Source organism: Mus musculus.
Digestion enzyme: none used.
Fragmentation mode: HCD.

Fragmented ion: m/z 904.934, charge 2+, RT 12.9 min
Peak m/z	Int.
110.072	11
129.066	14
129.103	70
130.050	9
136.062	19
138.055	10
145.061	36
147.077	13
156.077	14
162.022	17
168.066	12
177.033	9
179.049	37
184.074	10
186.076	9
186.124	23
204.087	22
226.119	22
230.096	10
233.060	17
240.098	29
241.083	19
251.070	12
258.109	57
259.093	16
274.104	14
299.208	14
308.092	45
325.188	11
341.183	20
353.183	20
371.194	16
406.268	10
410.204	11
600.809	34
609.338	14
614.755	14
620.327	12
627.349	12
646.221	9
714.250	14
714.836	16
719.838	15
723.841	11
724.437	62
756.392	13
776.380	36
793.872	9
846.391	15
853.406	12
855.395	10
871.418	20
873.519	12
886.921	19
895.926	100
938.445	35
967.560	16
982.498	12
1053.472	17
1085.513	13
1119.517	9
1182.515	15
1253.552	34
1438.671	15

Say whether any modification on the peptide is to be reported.
No reportable modification.

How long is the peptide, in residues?
18 residues in total.

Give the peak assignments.
620.327	y6
938.445	y10
1053.472	y11 +D
1182.515	y12 +E
1253.552	y13 +A
1438.671	y15 +GK
719.838	y15^2+
776.380	y16^2+ +L
258.109	b2 +EQ
371.194	b3 +L
627.349	b6 +GKA
756.392	b7 +E
871.418	b8 +D
723.841	b14^2+
846.391	b17^2+ +GTS
240.098	b2-18
241.083	b2-17
353.183	b3-18
410.204	b4-18
609.338	b6-18
853.406	b8-18
714.836	b14-18^2+
793.872	b16-18^2+
895.926	prec-18^2+
145.061	int GS
186.124	int GK
299.208	int LGK

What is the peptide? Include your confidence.
EQLGKAEDGSSSKEGTSV
Confidence: very high, 99%

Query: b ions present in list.
b2, b3, b6, b7, b8, b14 and b17.

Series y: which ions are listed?
y6, y10, y11, y12, y13, y15 and y16.

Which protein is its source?
Ribosome-binding protein 1 (Rrbp1, Q99PL5), residues 1588 to 1605.